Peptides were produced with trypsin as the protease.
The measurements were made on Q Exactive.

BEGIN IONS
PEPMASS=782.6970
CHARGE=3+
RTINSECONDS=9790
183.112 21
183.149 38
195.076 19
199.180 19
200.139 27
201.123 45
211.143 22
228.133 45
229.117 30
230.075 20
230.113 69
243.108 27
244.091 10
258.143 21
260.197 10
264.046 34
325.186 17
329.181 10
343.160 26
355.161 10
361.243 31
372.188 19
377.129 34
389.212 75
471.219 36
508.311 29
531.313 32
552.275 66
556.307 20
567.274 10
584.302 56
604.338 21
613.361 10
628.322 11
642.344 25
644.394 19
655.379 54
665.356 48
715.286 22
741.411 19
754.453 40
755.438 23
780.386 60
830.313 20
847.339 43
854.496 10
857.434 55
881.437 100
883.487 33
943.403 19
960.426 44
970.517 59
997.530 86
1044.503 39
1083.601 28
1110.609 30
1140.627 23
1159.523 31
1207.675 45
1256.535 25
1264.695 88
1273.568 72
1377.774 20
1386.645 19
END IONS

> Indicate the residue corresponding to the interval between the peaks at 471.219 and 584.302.
A difference of 113.083 is observed; it matches leucine or isoleucine (L/I), residue mass 113.084.

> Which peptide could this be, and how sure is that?
#1 VEQNIC[+45.9877]NLLNDYTDLYNQK - very strong, 99%

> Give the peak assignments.
200.139 [internal-NI-28], 201.123 [a(2)], 228.133 [internal-NI], 229.117 [b(2)], 230.075 [internal-ND], 243.108 [internal-QN], 258.143 [y(2)-17], 264.046 [internal-C[+45.9877]N], 329.181 [a(3)], 343.160 [internal-LND], 372.188 [y(3)-17], 377.129 [internal-NIC[+45.9877]], 389.212 [y(3)], 471.219 [b(4)], 552.275 [y(4)], 556.307 [a(5)], 567.274 [b(5)-17], 584.302 [b(5)], 665.356 [y(5)], 715.286 [b(6)-18], 780.386 [y(6)], 830.313 [b(7)-17], 847.339 [b(7)], 881.437 [y(7)], 943.403 [b(8)-17], 960.426 [b(8)], 1044.503 [y(8)], 1159.523 [y(9)], 1256.535 [y(10)-17], 1273.568 [y(10)], 1386.645 [y(11)]

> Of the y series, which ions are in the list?
y3, y4, y5, y6, y7, y8, y9, y10 and y11.

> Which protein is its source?
CCA tRNA nucleotidyltransferase, mitochondrial (CCA1, P21269), residues 35 to 53.